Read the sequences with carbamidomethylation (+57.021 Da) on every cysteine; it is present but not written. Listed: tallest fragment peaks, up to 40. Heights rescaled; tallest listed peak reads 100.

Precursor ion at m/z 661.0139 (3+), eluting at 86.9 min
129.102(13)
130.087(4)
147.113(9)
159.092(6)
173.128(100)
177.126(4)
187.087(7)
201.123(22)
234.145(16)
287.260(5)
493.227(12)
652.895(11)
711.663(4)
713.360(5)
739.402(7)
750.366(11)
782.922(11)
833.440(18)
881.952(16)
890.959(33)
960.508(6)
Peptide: TVDTSIFRTPLGSIGSN[Deamidated]SK
Estimated confidence: high
Other possibilities: none
Mods: deamidation on N17
Mass error: +1.8 ppm
Share of listed intensity explained: 87%
Bonds covered: 9 of 18
Organism: Trichoplusia ni
Precursor neutral mass: 1980.020 Da
Peak labels:
y(1) +K 147.113
y(2) +S 234.145
y(5) +GSN[Deamidated] 493.227
y(8) +GSI 750.366
y(10) +PL 960.508
y(14)²⁺ 739.402
y(15)²⁺ +S 782.922
y(16)²⁺ +T 833.440
y(17)²⁺ +D 890.959
b(2) +TV 201.123
y(1)-H2O 129.102
y(1)-NH3 130.087
y(17)-H2O²⁺ 881.952
a(2) 173.128

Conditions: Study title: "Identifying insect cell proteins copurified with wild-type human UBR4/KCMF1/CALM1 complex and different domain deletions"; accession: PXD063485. Sample species: Trichoplusia ni. The sample: strain: High Five cells; material: purified recombinant human UBR4/KCMF1/CALM1 complex with copurified insect proteins; extract: HisTrap affinity and size-exclusion purification. Proteolysis was carried out with trypsin. Spectra were acquired by HCD fragmentation; the instrument was Orbitrap Exploris 480.